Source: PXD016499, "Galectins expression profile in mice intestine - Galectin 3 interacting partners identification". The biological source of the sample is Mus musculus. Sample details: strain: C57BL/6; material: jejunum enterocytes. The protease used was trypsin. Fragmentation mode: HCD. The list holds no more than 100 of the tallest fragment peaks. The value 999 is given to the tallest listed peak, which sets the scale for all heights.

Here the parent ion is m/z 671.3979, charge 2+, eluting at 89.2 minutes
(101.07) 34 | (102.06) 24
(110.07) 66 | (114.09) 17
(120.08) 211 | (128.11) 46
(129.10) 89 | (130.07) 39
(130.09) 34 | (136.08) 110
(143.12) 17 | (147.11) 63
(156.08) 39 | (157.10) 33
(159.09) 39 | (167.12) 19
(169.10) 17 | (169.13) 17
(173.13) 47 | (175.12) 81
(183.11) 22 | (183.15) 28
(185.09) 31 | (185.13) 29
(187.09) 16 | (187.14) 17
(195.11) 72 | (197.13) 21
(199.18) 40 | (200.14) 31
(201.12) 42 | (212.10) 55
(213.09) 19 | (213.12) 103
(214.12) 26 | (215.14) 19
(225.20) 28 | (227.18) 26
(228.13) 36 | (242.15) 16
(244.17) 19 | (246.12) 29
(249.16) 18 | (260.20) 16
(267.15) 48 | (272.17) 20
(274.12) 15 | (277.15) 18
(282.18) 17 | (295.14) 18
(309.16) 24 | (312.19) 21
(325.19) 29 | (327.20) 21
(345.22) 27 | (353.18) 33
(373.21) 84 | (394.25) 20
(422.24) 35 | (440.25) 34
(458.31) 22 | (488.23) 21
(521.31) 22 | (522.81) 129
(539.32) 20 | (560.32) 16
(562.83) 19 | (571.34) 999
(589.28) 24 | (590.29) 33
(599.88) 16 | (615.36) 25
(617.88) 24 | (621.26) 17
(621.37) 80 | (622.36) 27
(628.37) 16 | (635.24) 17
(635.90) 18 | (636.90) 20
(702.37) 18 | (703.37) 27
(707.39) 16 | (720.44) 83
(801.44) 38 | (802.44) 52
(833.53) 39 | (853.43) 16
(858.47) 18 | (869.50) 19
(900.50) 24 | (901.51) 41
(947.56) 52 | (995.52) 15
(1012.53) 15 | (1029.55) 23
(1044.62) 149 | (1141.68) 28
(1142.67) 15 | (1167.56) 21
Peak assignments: 175.12 -> y(1); 345.22 -> y(3); 458.31 -> y(4); 621.37 -> y(5); 720.44 -> y(6); 833.53 -> y(7); 947.56 -> y(8); 1044.62 -> y(9); 522.81 -> y(9)++; 1141.68 -> y(10); 571.34 -> y(10)++; 201.12 -> b(2); 622.36 -> b(6); 562.83 -> y(10)-NH3++; 183.11 -> b(2)-H2O; 173.13 -> a(2); 157.10 -> internal SP-CO; 167.12 -> internal PP-CO; 185.09 -> internal SP; 195.11 -> internal PP; 200.14 -> internal NI-CO; 212.10 -> internal PN; 228.13 -> internal NI; 249.16 -> internal YI-CO; 277.15 -> internal YI; 309.16 -> internal PPN; 325.19 -> internal PNI; 327.20 -> internal NIV; 422.24 -> internal PPNI; 521.31 -> internal PPNIV; 136.08 -> imm(Y)
Possible peptides:
1. LSPPNIVYIGLR: confident
Modified residues: none; Chemical formula: C63H104N16O16; Error: -0.3 ppm; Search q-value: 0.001; From protein: Arginase-2, mitochondrial (Arg2, O08691); Organism: Mus musculus; Termini: one end was not made by the enzyme